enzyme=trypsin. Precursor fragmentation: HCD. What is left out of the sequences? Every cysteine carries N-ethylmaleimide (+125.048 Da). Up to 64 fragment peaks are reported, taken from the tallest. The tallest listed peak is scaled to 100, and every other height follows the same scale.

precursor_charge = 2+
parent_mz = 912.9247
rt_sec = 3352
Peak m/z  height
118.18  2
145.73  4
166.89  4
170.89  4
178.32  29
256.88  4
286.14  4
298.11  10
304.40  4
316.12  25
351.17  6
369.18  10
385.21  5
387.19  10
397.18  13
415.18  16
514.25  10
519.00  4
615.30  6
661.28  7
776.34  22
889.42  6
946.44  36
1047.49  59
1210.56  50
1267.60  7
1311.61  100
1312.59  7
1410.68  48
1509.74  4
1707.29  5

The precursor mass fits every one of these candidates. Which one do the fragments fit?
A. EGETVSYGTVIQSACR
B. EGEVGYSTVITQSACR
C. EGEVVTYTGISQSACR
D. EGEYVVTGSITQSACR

Best fit: C
Match counts for b and y ions: 2 for A, 4 for B, 12 for C and 3 for D.

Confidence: 0.99
Explained peaks: 286.14 (int GEV) | 298.11 (b3-H2O) | 316.12 (b3) | 387.19 (a4) | 397.18 (b4-H2O) | 415.18 (b4) | 514.25 (b5) | 615.30 (b6) | 776.34 (y6) | 889.42 (y7) | 946.44 (y8) | 1047.49 (y9) | 1210.56 (y10) | 1311.61 (y11) | 1410.68 (y12) | 1509.74 (y13)